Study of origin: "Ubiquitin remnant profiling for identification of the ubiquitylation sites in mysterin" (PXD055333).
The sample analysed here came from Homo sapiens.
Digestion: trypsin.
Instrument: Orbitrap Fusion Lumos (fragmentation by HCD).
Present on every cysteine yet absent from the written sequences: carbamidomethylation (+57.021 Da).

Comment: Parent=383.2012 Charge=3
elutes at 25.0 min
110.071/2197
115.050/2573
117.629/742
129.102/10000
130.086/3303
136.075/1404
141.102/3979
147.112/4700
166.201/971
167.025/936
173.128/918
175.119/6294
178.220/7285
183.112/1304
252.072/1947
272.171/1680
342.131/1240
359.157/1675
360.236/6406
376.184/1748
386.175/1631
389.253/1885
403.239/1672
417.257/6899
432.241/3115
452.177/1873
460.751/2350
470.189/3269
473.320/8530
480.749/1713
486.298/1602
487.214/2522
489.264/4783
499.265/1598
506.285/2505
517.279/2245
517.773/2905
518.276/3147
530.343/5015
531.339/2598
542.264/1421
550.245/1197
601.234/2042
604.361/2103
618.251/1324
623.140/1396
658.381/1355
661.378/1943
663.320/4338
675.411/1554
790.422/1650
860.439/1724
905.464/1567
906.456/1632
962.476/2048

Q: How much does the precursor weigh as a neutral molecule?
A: 1146.582 Da [(m/z − 1.00728) × 3].

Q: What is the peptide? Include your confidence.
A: KDDQMLK[+114.0429]R - 99%

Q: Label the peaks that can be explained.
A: 175.119 y1, 417.257 y2, 530.343 y3, 661.378 y4, 359.157 b3, 487.214 b4, 618.251 b5, 342.131 b3-NH3, 470.189 b4-NH3, 601.234 b5-NH3

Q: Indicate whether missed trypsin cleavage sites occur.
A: Total missed: 1 (after K1).

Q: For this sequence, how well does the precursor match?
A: With a calculated m/z of 383.2011, the error comes to +0.2 ppm.

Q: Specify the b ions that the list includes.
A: b3, b4 and b5.